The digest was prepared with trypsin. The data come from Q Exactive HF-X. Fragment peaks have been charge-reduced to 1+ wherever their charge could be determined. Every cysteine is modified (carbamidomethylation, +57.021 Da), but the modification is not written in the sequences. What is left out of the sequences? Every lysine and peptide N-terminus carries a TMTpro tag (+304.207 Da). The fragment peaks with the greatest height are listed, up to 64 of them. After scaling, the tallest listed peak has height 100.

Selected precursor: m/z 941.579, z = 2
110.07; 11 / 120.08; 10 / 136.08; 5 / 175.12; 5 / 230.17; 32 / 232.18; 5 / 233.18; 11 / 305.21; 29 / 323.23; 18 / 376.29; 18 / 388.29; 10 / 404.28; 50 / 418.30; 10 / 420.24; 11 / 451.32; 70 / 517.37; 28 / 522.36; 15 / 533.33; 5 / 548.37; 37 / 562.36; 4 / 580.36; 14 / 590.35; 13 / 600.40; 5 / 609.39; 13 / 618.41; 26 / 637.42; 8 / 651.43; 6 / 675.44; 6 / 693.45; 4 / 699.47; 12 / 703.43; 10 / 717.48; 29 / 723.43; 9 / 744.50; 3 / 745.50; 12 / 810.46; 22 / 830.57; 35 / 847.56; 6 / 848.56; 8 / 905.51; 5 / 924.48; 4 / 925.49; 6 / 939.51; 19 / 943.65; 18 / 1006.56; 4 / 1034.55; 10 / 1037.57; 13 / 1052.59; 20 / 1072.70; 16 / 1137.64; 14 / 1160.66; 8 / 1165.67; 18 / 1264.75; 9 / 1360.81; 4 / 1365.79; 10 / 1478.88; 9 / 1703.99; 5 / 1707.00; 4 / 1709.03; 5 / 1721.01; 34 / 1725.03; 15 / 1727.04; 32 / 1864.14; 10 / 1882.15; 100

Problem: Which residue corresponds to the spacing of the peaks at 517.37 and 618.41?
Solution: The residue matching the gap of 101.04 is threonine (T), residue mass 101.05.

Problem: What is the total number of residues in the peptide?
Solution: The peptide has 12 residues.

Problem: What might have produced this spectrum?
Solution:
1) VLTVLLESNSAK [99%]

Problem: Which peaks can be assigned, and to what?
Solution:
451.32 → y_1+
522.36 → y_2+
609.39 → y_3+
723.43 → y_4+
810.46 → y_5+
939.51 → y_6+
1052.59 → y_7+
1165.67 → y_8+
1264.75 → y_9+
1365.79 → y_10+
1478.88 → y_11+
404.28 → b_1+
517.37 → b_2+
618.41 → b_3+
717.48 → b_4+
830.57 → b_5+
943.65 → b_6+
1072.70 → b_7+
1360.81 → b_10+
600.40 → b_3-H2O+
699.47 → b_4-H2O+
376.29 → a_1+
1882.15 → prec+
305.21 → cleaved tag

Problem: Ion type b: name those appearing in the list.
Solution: b1, b2, b3, b4, b5, b6, b7 and b10.

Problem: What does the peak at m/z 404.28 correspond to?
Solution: The m/z 404.28 peak is b_1+, meaning the first residue (V), charge 1+.